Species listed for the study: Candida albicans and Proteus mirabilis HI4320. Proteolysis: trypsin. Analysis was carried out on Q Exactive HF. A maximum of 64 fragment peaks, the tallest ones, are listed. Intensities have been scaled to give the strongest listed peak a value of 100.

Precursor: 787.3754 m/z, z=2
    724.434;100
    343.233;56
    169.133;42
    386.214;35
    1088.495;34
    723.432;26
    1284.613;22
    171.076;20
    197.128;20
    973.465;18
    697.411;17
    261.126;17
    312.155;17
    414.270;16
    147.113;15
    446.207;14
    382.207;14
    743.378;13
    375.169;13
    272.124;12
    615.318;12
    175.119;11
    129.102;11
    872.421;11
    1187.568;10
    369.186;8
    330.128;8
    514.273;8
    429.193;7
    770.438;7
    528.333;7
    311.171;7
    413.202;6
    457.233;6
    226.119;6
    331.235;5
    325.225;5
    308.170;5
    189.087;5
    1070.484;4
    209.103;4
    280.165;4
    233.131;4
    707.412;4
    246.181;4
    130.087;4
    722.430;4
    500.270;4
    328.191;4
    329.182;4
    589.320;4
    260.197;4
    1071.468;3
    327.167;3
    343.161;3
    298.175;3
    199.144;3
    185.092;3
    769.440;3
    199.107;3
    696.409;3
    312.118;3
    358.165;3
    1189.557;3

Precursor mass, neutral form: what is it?
Multiplying (m/z − 1.00728) by 2 gives a neutral mass of 1572.736 Da.

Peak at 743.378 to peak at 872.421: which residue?
The peaks are 129.043 apart, matching glutamate (E) with residue mass 129.043.

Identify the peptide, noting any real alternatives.
* STTPVDTEQTQPNR 99%

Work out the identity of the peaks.
175.119 y1 +R | 386.214 y3 +PN | 514.273 y4 +Q | 615.318 y5 +T | 743.378 y6 +Q | 872.421 y7 +E | 973.465 y8 +T | 1088.495 y9 +D | 1187.568 y10 +V | 1284.613 y11 +P | 189.087 b2 +ST | 369.186 y3-NH3 | 1070.484 y9-H2O | 1071.468 y9-NH3 | 171.076 b2-H2O | 272.124 b3-H2O | 280.165 internal TPV-H2O | 298.175 internal TPV | 312.155 internal PVD | 327.167 internal TQP | 413.202 internal TPVD

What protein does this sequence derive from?
Exported protein (PMI0624, B4ESW4, Proteus mirabilis), residues 31 to 44.

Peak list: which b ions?
b2.

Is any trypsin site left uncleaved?
There are none.

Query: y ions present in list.
y1, y3, y4, y5, y6, y7, y8, y9, y10 and y11.